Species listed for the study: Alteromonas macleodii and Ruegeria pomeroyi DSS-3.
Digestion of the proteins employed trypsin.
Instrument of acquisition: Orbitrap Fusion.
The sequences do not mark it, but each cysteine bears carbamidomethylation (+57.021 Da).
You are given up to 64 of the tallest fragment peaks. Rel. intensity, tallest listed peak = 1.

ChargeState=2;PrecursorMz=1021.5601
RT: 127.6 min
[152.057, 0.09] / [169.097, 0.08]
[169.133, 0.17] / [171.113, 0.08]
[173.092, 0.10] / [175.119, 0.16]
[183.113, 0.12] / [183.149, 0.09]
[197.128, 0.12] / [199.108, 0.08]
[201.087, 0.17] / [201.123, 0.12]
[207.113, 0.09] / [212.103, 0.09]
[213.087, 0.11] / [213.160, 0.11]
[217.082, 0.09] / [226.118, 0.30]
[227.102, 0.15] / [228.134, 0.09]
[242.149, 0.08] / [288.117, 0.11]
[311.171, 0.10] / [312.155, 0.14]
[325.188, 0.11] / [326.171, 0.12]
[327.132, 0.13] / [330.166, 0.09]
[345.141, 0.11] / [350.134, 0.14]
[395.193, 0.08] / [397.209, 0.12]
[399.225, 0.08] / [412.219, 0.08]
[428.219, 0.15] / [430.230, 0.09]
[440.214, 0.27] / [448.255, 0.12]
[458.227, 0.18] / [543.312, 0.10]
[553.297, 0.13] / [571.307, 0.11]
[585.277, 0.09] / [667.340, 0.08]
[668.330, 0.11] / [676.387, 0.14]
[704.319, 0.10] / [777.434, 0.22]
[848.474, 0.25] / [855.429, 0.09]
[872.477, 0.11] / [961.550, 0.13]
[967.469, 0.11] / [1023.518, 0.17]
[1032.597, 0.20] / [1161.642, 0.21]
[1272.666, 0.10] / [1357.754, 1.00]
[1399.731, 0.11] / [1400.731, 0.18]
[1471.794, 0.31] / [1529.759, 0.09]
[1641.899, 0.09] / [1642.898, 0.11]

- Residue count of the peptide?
  It has 20 residues.

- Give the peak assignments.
  169.133 [int(PV-CO)] | 171.113 [int(GL)] | 173.092 [int(AT)] | 183.113 [b2-H2O+] | 197.128 [int(PV)] | 201.087 [int(EA)] | 201.123 [b2+] | 212.103 [int(NP)] | 217.082 [int(SE)] | 228.134 [int(LN)] | 242.149 [int(AGL)] | 288.117 [int(SEA)] | 311.171 [int(NPV)] | 312.155 [b3-H2O+] | 325.188 [int(LNP)] | 326.171 [int(PVE)] | 330.166 [b3+] | 345.141 [int(SEAG)] | 397.209 [int(PVEA)] | 430.230 [a5+] | 440.214 [b5-H2O+] | 458.227 [b5+] | 543.312 [a6+] | 553.297 [b6-H2O+] | 571.307 [b6+] | 667.340 [b7-H2O+] | 668.330 [b7-NH3+] | 676.387 [y6+] | 777.434 [y7+] | 848.474 [y8+] | 961.550 [y9+] | 1032.597 [y10+] | 1161.642 [y11+] | 1357.754 [y13+] | 1471.794 [y14+] | 1641.899 [y16+] | 1642.898 [y16+ isotope]

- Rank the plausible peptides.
  LSEAGLNPVEALATSSELIK [probable, 90%]

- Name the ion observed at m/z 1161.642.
  The identity of the m/z 1161.642 peak is y11+: the last 11 residues (EALATSSELIK), charge 1+.

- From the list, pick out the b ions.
  b2, b3, b5 and b6.